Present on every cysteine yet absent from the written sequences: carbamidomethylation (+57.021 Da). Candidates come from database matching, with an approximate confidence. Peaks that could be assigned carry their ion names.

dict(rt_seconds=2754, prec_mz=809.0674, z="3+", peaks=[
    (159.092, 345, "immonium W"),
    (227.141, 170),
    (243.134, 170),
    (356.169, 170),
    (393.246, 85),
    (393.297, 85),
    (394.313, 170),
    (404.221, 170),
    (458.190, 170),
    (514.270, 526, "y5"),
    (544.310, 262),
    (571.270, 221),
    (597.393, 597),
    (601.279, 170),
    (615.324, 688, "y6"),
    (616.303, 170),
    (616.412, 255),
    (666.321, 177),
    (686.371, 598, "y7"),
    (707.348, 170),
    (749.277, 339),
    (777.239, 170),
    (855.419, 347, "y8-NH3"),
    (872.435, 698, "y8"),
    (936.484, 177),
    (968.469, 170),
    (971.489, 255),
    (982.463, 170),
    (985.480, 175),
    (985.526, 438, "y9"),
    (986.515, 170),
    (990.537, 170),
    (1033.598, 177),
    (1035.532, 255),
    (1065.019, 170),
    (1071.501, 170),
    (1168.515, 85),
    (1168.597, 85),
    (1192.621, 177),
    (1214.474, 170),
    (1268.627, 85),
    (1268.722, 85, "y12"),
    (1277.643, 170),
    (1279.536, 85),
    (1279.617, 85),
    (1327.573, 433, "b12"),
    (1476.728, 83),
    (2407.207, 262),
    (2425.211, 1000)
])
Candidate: GGDEYVEFPYGLLIWATGNAPR
ID confidence: probable, 90%
Modified residues: none; Elemental formula: C113H161N27O33; Precursor error: +2.2 ppm; Matched intensity: 34%; Neutral mass: 2424.180 Da; Order not shown by the fragments: G1-Y10, G11-L12, G18-R22

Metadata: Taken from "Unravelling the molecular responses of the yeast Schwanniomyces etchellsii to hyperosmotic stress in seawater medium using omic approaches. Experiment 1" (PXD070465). Sample details: organism: Schwanniomyces etchellsii; strain: CECT 11406; material: yeast cells. Proteins were proteolysed with trypsin. The data come from TripleTOF 6600+.